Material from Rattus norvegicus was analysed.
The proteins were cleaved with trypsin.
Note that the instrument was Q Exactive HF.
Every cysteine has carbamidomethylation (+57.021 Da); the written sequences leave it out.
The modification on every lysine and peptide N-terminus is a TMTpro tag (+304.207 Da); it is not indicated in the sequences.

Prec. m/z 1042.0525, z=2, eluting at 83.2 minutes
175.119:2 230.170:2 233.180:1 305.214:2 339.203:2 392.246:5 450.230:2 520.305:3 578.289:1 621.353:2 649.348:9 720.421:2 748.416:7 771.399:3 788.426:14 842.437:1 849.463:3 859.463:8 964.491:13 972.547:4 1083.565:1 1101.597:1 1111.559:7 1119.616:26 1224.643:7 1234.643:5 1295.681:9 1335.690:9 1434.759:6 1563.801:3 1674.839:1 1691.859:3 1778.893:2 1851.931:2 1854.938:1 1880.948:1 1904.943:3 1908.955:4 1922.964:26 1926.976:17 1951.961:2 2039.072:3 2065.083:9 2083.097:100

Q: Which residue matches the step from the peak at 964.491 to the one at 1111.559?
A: A residue mass of 147.068, that of phenylalanine (F), matches the observed gap of 147.068.

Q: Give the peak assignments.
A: 175.119 [y1+]; 450.230 [y4+]; 578.289 [y5+]; 788.426 [y7+]; 859.463 [y8+]; 972.547 [y9+]; 1119.616 [y10+]; 1234.643 [y11+]; 1335.690 [y12+]; 1434.759 [y13+]; 1563.801 [y14+]; 1691.859 [y15+]; 392.246 [b1+]; 520.305 [b2+]; 649.348 [b3+]; 748.416 [b4+]; 849.463 [b5+]; 964.491 [b6+]; 1111.559 [b7+]; 1224.643 [b8+]; 1295.681 [b9+]; 771.399 [y7-NH3+]; 842.437 [y8-NH3+]; 1101.597 [y10-H2O+]; 1674.839 [y15-NH3+]; 621.353 [a3+]; 720.421 [a4+]; 1083.565 [a7+]; 2083.097 [precursor+]; 339.203 [int(PLQ)]; 305.214 [whole tag]

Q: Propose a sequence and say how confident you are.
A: SQEVTDFLAPLQTSSR
Reliability: almost certain, 99%
Other candidates: none in contention

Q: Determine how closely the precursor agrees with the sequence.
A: m/z (calc) = 1042.0532; error = -0.6 ppm.

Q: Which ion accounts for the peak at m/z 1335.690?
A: The ion y12+ accounts for m/z 1335.690: the last 12 residues (TDFLAPLQTSSR), charge 1+.

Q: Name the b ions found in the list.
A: b1, b2, b3, b4, b5, b6, b7, b8 and b9.